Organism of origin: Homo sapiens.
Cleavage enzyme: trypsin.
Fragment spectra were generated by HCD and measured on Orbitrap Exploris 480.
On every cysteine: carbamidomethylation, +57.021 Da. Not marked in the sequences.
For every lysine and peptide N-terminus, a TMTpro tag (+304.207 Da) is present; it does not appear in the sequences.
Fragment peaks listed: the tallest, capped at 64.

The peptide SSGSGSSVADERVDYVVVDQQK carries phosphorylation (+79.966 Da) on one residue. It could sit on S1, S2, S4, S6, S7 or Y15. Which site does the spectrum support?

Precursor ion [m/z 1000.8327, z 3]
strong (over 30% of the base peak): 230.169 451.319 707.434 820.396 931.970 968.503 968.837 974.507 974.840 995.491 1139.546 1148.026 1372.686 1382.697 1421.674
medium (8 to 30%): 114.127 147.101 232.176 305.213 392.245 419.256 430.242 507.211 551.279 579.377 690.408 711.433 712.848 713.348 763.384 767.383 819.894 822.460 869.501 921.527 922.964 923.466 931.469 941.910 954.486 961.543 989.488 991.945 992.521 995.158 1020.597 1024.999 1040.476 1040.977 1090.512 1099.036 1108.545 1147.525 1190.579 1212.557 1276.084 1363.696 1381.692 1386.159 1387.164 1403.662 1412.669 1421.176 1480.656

Compatible with b12^2+ at 712.848, b14^2+ at 819.894 and b10 at 1139.546: Y15. Not compatible: S7. A fit to b6 at 767.383, b14^2+ at 819.894 and b10 at 1139.546 is obtained with Y15 and not with S6. Modification at Y15 explains b6 at 767.383, b14^2+ at 819.894 and b10 at 1139.546; modification at S4 does not. The answer is Y15, corresponding to SSGSGSSVADERVDY[Phospho]VVVDQQK.

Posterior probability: 0.99
Peaks accounted for:
305.213: whole tag
392.245: b1
451.319: y1
579.377: y2
690.408: y3-NH3
707.434: y3
712.848: b12^2+
713.348: b12^2+ 13C
767.383: b6
819.894: b14^2+
822.460: y4
921.527: y5
922.964: y12-NH3^2+
923.466: y12-NH3^2+ 13C
931.469: y12^2+
995.158: precursor-NH3^3+
1020.597: y6
1040.476: b17^2+
1040.977: b17^2+ 13C
1108.545: y16-H2O^2+
1139.546: b10
1147.525: b19^2+